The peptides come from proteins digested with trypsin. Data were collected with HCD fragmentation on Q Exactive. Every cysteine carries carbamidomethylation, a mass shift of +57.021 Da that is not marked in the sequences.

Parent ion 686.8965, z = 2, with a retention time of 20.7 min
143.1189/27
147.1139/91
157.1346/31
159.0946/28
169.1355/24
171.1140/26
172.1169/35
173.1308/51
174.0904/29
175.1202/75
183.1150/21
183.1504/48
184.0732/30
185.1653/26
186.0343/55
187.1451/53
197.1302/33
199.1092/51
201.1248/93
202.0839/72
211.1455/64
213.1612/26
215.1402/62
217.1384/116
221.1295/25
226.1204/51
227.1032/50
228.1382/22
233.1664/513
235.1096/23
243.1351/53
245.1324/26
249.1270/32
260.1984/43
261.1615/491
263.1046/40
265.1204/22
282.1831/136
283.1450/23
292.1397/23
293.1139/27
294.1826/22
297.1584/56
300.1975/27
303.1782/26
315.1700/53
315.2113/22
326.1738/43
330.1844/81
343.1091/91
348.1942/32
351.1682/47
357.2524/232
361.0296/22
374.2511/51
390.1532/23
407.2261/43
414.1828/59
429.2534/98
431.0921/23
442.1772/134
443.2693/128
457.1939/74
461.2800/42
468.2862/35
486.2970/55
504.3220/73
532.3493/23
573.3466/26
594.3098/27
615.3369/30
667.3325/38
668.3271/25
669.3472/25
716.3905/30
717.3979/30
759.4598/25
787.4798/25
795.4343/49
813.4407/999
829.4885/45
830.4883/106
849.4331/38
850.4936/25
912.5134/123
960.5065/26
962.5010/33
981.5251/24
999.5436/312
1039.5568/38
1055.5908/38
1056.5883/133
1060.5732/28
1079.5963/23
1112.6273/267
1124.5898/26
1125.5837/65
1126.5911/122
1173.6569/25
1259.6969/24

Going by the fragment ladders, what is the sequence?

Taking the precursor at m/z 686.8965 with its charge of 2+, we get a neutral mass of 1371.778 Da.

y ions read from the C-terminal end; the starting point is water plus a proton (19.018):
y1 147.1139: +128.0961 = K
y2 260.1984: +113.0845 = L/I
y3 357.2524: +97.0540 = P
y4 486.2970: +129.0446 = E
y5 615.3369: +129.0399 = E
y6 716.3905: +101.0536 = T
y7 813.4407: +97.0502 = P
y8 912.5134: +99.0727 = V
y9 999.5436: +87.0302 = S
y10 1112.6273: +113.0837 = L/I
y11 1259.6969: +147.0696 = F
What is left from the last y ion to MH+: 113.09 = L/I

b series (read from the N-terminus; start 1.007, a proton):
b2 261.1615: +260.1542 = a gap that may be F + L/I (this step gives no order)
b3 374.2511: +113.0896 = L/I
b4 461.2800: +87.0289 = S

This spectrum was matched to LFLSVPTEEPLK, which has a computed mass of 1371.765 Da. The masses do not tell L from I, so that choice is not read from the ladders.

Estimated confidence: secure
Annotated peaks: y7 (813.4407), a2 (233.1664), b2 (261.1615), y9 (999.5436), y10 (1112.6273), y3 (357.2524), b4-H2O (443.2693), y8 (912.5134), int(LS) (201.1248), y1 (147.1139), int(FLS-H2O) (330.1844), int(PTEE) (457.1939), int(PL) (211.1455), y4 (486.2970), b3 (374.2511), int(LS-CO) (173.1308), int(PT) (199.1092), int(EP) (227.1032), y7-H2O (795.4343), int(PL-CO) (183.1504), y7^2+ (407.2261), y2 (260.1984), b4 (461.2800), int(PTEEPL) (667.3325), y4-H2O (468.2862), int(VP) (197.1302), int(FLS) (348.1942), y6 (716.3905), y5 (615.3369), int(PT-CO) (171.1140), int(VP-CO) (169.1355), y9-H2O (981.5251), y11 (1259.6969), int(LS-H2O) (183.1150)